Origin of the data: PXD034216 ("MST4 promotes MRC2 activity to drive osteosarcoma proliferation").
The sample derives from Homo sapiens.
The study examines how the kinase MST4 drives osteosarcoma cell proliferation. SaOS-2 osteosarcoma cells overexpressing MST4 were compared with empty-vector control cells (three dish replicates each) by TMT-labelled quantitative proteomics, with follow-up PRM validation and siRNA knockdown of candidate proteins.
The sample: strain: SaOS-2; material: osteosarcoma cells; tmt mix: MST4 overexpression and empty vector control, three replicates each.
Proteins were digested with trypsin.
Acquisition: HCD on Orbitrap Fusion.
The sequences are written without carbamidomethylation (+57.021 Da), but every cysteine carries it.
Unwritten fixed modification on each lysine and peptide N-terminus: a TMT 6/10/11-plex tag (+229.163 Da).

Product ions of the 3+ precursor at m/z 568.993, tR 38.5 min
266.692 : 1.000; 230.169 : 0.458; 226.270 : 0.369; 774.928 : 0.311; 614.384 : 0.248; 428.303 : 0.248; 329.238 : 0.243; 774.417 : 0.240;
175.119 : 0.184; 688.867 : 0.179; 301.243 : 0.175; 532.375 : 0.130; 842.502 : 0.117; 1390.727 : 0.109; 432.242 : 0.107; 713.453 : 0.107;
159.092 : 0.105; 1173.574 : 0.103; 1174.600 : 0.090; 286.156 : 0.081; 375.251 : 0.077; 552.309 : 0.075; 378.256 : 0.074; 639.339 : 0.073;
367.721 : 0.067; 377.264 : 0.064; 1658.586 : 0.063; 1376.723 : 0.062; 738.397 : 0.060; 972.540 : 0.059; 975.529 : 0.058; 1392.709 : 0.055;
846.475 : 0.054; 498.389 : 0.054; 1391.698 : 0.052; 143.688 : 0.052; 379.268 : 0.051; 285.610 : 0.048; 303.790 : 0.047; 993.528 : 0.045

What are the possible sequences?
VVWVEESDKR - 99%

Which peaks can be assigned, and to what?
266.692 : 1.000 [y2^2]; 230.169 : 0.458 [cleaved tag]; 226.270 : 0.369 [?]; 774.928 : 0.311 [?]; 614.384 : 0.248 [b3]; 428.303 : 0.248 [b2]; 329.238 : 0.243 [b1]; 774.417 : 0.240 [?];
175.119 : 0.184 [y1]; 688.867 : 0.179 [y9^2]; 301.243 : 0.175 [a1]; 532.375 : 0.130 [y2]; 842.502 : 0.117 [b5]; 1390.727 : 0.109 [?]; 432.242 : 0.107 [y5^2]; 713.453 : 0.107 [b4];
159.092 : 0.105 [imm. W]; 1173.574 : 0.103 [?]; 1174.600 : 0.090 [?]; 286.156 : 0.081 [int(VW)]; 375.251 : 0.077 [?]; 552.309 : 0.075 [?]; 378.256 : 0.074 [?]; 639.339 : 0.073 [y8^2];
367.721 : 0.067 [y4^2]; 377.264 : 0.064 [?]; 1658.586 : 0.063 [?]; 1376.723 : 0.062 [y9]; 738.397 : 0.060 [?]; 972.540 : 0.059 [?]; 975.529 : 0.058 [?]; 1392.709 : 0.055 [?];
846.475 : 0.054 [?]; 498.389 : 0.054 [?]; 1391.698 : 0.052 [?]; 143.688 : 0.052 [?]; 379.268 : 0.051 [?]; 285.610 : 0.048 [?]; 303.790 : 0.047 [?]; 993.528 : 0.045 [?]